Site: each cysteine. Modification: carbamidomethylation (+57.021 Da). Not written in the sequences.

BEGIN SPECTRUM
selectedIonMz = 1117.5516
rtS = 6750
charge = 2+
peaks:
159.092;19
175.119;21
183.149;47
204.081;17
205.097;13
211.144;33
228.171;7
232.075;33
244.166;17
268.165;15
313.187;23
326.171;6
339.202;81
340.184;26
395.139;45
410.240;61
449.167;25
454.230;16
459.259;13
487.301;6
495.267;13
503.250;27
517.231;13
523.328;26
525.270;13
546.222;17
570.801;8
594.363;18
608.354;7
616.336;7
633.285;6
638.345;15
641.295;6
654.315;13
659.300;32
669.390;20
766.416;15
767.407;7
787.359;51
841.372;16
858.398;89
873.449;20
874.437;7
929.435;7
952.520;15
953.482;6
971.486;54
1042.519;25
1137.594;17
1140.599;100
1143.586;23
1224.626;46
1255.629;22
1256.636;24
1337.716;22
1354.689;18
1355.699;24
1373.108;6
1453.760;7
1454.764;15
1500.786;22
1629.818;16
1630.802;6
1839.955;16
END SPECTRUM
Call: CAYPLEYISNASVSALGGHPK [secure]
Elemental formula: C99H152N26O31S | Calculated mass: 2233.0838 Da | Matched intensity: 25% | Bond coverage: 12 of 20 | Source protein: Phosphoenolpyruvate carboxykinase (ATP) (pckA, Q5LVJ2) | Order taken from the database: C1-A2, P4-L5, N10-A11, S12-V13, S14-A15, G17-H19, P20-K21
Interpreted peaks: 1224.626 is y13, 395.139 is b3, 232.075 is b2, 503.250 is int YPLE, 340.184 is int PLE, 1500.786 is y15, 1337.716 is y14, 1137.594 is y12, 204.081 is a2, 244.166 is y2, 1839.955 is y18, 1629.818 is y16, 766.416 is y8, 952.520 is y10, 495.267 is y5, 608.354 is y6, 616.336 is int PLEYI

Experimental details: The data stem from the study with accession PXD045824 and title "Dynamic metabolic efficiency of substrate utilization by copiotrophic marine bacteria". The study covers Alteromonas macleodii and Ruegeria pomeroyi DSS-3. Sample details: strain: DSS-3; material: cells; medium: acetate. Proteins were proteolysed with trypsin. Measured on Orbitrap Fusion.